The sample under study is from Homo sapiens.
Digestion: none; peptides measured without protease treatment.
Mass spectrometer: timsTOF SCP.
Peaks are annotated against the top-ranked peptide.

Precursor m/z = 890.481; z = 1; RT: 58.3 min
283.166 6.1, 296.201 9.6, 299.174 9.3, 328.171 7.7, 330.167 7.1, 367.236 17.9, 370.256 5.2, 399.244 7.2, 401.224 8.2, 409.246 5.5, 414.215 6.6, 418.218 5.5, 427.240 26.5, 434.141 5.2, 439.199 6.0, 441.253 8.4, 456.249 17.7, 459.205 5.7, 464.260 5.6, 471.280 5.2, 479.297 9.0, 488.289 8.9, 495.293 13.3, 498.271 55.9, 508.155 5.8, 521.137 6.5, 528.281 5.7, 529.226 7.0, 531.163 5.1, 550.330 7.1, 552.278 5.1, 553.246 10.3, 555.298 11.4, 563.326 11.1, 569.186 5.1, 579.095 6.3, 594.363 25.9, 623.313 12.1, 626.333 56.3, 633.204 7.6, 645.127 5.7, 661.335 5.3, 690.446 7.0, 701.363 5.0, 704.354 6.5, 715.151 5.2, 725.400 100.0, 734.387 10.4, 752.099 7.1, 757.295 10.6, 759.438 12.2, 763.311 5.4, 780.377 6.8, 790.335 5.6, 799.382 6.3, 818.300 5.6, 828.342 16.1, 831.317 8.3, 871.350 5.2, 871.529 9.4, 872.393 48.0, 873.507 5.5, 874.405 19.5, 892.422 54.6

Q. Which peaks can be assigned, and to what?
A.
725.400 b8
626.333 b7
498.271 b5
427.240 b4
367.236 internal-PVVA
495.293 internal-PVVAGA
759.438 y8
555.298 b6
563.326 y6
296.201 internal-PVV
299.174 internal-VAGA
328.171 b3
399.244 a4
464.260 y5

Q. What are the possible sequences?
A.
#1 MPVVAGAVF (confident, 99%)

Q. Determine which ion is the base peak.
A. It is b8 at m/z 725.400: the first 8 residues (MPVVAGAV), charge 1+.

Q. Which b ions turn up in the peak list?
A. b3, b4, b5, b6, b7 and b8.